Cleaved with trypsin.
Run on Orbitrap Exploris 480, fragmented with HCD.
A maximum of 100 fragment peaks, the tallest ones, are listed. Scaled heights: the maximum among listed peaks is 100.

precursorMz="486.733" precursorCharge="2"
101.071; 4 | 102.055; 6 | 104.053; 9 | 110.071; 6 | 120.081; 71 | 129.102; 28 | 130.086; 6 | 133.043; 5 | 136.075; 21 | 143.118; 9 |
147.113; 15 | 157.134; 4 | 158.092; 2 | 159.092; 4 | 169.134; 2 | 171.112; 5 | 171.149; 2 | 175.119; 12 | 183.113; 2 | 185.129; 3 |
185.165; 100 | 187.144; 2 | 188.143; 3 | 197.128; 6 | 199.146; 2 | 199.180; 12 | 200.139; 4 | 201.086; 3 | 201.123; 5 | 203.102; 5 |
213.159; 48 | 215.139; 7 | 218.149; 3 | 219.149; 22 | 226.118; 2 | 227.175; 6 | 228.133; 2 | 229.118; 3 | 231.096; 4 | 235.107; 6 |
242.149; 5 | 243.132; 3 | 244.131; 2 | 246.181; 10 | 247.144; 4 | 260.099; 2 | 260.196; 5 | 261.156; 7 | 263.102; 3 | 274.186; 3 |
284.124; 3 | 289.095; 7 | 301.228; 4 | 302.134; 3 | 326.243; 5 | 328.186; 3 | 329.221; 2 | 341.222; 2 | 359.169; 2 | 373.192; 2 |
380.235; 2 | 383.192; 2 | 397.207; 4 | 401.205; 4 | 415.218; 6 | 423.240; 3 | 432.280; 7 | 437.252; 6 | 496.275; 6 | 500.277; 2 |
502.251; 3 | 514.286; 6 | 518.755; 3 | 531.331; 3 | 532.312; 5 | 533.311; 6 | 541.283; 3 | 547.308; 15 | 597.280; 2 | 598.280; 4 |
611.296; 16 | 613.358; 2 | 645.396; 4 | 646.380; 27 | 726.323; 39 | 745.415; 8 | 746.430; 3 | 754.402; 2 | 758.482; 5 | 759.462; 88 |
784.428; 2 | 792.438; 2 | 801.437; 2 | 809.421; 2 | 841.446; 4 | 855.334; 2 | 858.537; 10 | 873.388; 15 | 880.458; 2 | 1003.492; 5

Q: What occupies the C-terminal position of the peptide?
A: R, that is, arginine.

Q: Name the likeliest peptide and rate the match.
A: VFDGMTFR (99%)

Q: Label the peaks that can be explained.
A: M immonium = 104.053, F immonium = 120.081, y_1-17 = 158.092, y_1 = 175.119, a_2 = 219.149, b_2 = 247.144, y_5 = 611.296, y_6 = 726.323, y_7 = 873.388
Looks chimeric with: LVLVDSVVK, charge 2, m/z 486.31; its peaks: y_1 = 147.113, b_2 = 213.159, y_2 = 246.181, b_3 = 326.243, y_4 = 432.280, y_5 = 547.308, y_6 = 646.380, y_7 = 759.462